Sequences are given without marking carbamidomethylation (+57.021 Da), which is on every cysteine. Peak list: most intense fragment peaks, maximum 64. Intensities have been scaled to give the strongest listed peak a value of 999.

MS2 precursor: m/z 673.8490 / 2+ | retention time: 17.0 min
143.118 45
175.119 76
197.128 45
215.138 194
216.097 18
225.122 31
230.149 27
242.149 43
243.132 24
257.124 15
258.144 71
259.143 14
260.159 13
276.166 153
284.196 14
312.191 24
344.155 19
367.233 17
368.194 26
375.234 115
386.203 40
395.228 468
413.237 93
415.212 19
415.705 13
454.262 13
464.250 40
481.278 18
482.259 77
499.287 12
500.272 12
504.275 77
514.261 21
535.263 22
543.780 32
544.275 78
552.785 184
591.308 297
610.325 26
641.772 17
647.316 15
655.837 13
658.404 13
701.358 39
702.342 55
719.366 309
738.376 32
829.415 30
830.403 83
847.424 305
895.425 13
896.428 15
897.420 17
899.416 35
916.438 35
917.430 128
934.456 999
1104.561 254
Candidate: EIK(+42.01)SQQSEVTR
Conf.: 99%
Chemical formula: C55H95N17O22
Explained intensity: 92%
Source protein: SH3 domain-binding glutamic acid-rich-like protein 3 (SH3BGRL3, Q9H299)
Protein positions: 16-26
Organism: Homo sapiens
Neutral mass: 1345.683 Da
Order not shown by the fragments: E1-I2
Annotation:
934.456 → y8
395.228 → b3-H2O
719.366 → y6
847.424 → y7
591.308 → y5
1104.561 → y9
215.138 → a2
552.785 → y9²⁺
276.166 → y2
917.430 → y8-NH3
375.234 → y3
413.237 → b3
830.403 → y7-NH3
544.275 → y9-NH3²⁺
504.275 → y4
482.259 → b4-H2O
175.119 → y1
258.144 → int(K(+42.01)S)
702.342 → y6-NH3
143.118 → imm(K(ac))
386.203 → int(K(+42.01)SQ)
701.358 → y6-H2O
916.438 → y8-H2O
543.780 → y9-H2O²⁺
738.376 → b6-H2O
225.122 → b2-H2O
829.415 → y7-H2O
230.149 → int(K(+42.01)S-CO)
368.194 → int(K(+42.01)SQ-H2O)
243.132 → b2
514.261 → int(K(+42.01)SQQ)
415.212 → y7-H2O²⁺
344.155 → int(SQQ)
216.097 → int(SQ)
257.124 → int(QQ)
259.143 → y2-NH3
284.196 → int(IK(+42.01))
415.705 → y7-NH3²⁺
500.272 → b4
499.287 → int(IK(+42.01)SQ)

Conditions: The sample was prepared from Homo sapiens. Digestion of the proteins employed trypsin. Which fragmentation method? HCD.